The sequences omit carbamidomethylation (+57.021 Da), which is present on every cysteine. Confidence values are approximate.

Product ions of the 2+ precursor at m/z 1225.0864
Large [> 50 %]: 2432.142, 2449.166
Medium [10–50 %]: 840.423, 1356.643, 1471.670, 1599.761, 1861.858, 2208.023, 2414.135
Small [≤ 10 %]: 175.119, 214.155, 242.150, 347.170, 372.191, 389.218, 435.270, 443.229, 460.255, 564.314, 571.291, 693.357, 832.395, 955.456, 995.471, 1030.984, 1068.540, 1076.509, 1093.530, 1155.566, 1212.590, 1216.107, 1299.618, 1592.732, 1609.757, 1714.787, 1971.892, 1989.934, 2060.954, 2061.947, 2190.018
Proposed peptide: QLFAQFDKDGSGSLDFEEFLR 99%
Modified residues: none; Monoisotopic mass: 2448.1598 Da; Bonds covered: 18 of 20; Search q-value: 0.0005; Protein match: EF-hand domain-containing protein (NEMVEDRAFT_v1g131227, A7STK5); Protein positions: 83-103; Measured neutral mass: 2448.158 Da; Residues the ladder does not order: Q1-L2, F19-L20
What each peak is: {"175.119": "y1 +R", "435.270": "y3 +FL", "564.314": "y4 +E", "693.357": "y5 +E", "840.423": "y6 +F", "955.456": "y7 +D", "1068.540": "y8 +L", "1155.566": "y9 +S", "1212.590": "y10 +G", "1299.618": "y11 +S", "1356.643": "y12 +G", "1471.670": "y13 +D", "1599.761": "y14 +K", "1714.787": "y15 +D", "1861.858": "y16 +F", "1989.934": "y17 +Q", "995.471": "y17 2+", "2060.954": "y18 +A", "1030.984": "y18 2+", "2208.023": "y19 +F", "242.150": "b2 +QL", "389.218": "b3 +F", "460.255": "b4 +A", "1093.530": "b9", "1609.757": "b15", "1971.892": "y17-H2O", "2190.018": "y19-H2O", "372.191": "b3-NH3", "443.229": "b4-NH3", "571.291": "b5-NH3", "832.395": "b7-H2O", "1076.509": "b9-NH3", "1592.732": "b15-NH3", "214.155": "a2", "2449.166": "precursor", "347.170": "int FAQ", "2061.947": "y18 isotope"}

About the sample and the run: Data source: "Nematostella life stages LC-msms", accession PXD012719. Species sampled: Nematostella vectensis. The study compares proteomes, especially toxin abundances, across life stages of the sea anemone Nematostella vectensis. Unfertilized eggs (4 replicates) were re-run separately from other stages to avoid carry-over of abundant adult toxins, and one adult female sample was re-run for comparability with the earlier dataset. Peptides were generated by digestion with trypsin. Tandem mass spectra were obtained on Q Exactive. Fragment m/z values are singly charged equivalents where a charge could be assigned, and as recorded otherwise.